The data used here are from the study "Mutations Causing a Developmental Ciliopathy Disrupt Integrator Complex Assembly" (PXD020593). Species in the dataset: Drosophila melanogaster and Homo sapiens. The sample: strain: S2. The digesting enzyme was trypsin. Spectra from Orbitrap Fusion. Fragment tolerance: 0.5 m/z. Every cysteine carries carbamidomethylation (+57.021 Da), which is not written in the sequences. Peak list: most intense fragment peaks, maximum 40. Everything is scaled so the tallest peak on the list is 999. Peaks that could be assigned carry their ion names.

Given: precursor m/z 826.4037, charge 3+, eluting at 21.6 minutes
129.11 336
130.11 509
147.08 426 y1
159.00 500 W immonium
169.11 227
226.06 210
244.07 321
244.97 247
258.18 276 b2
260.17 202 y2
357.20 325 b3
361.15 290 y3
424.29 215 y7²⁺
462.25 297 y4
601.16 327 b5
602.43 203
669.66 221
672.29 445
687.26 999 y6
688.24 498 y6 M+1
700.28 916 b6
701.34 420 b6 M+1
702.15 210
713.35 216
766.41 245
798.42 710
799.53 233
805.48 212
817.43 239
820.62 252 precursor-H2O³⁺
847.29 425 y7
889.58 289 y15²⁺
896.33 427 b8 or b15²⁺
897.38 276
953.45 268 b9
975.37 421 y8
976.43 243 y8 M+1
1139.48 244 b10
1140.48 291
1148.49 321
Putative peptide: TRVPM[+15.9949]VPVGWSEM[+15.9949]QCPQTTIK [0.99]
Modifications: oxidation on M5 and oxidation on M13
Molecular formula: C106H173N29O33S3
Monoisotopic mass: 2476.1913 Da
Precursor error: -0.8 ppm
Explained intensity: 59%
Bond coverage: 13 of 20
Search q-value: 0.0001
Observed mass: 2476.189 Da
Order taken from the database: T1-R2, P4-M5, P7-G9, S11-M13, P16-Q17